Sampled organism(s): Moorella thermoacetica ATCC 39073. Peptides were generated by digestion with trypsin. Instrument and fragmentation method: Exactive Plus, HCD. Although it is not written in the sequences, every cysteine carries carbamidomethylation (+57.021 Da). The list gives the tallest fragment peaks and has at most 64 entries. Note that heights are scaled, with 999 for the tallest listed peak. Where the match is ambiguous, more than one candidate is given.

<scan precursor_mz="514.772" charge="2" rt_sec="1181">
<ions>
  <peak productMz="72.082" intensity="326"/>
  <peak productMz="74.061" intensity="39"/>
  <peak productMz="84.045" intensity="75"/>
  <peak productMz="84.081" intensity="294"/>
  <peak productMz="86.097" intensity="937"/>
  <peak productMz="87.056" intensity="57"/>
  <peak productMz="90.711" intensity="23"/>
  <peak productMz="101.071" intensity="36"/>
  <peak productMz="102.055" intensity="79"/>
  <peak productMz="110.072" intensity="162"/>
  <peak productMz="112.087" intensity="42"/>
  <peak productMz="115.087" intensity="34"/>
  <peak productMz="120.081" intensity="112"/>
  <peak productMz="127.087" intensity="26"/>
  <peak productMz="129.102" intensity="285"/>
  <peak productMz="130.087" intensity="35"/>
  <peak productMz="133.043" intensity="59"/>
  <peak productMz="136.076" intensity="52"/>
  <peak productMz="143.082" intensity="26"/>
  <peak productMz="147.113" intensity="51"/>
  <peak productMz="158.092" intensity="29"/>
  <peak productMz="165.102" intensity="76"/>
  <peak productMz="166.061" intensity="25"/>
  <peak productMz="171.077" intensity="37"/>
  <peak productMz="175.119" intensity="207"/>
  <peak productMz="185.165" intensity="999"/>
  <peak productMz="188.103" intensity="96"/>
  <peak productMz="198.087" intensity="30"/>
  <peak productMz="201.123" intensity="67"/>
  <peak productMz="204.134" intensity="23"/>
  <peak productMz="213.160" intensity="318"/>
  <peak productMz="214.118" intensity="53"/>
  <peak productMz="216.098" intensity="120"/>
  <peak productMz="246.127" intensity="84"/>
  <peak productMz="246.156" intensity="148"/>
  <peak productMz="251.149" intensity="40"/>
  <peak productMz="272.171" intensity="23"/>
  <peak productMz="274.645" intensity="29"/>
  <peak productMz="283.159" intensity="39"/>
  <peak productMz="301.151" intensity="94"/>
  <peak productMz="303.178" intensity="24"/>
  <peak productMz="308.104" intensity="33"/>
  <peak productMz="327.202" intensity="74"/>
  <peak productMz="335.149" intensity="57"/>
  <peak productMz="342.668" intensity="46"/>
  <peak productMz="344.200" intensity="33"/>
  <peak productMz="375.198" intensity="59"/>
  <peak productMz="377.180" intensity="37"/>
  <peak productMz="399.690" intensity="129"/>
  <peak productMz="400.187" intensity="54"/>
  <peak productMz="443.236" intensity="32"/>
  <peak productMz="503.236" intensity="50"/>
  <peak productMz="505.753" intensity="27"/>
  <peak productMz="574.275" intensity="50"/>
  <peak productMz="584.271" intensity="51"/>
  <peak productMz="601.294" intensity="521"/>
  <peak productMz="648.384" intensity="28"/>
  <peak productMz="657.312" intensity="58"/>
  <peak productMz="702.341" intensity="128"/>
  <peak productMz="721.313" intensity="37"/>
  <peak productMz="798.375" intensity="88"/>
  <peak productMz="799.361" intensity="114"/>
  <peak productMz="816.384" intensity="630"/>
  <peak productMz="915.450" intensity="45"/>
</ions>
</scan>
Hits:
* LVNTPEEAR | 99%
Chemical formula: C43H73N13O16; Calculated monoisotopic mass: 1027.5298 Da; Explained intensity: 73%; Cleavages seen: 7 of 8; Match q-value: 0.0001
Peaks accounted for: 72.082: imm(V), 74.061: imm(T), 84.045: imm(E-18), 86.097: imm(L/I), 87.056: imm(N), 102.055: imm(E), 112.087: imm(R-17), 158.092: y1-17, 175.119: y1, 185.165: a2, 188.103: internal-NT-28, 198.087: internal-NT-18, 213.160: b2, 214.118: internal-VN, 216.098: internal-NT, 246.156: y2, 301.151: y5^2, 327.202: b3, 342.668: y6-18^2, 375.198: y3, 399.690: y7-18^2, 400.187: y7-17^2, 584.271: y5-17, 601.294: y5, 702.341: y6, 798.375: y7-18, 799.361: y7-17, 816.384: y7, 915.450: y8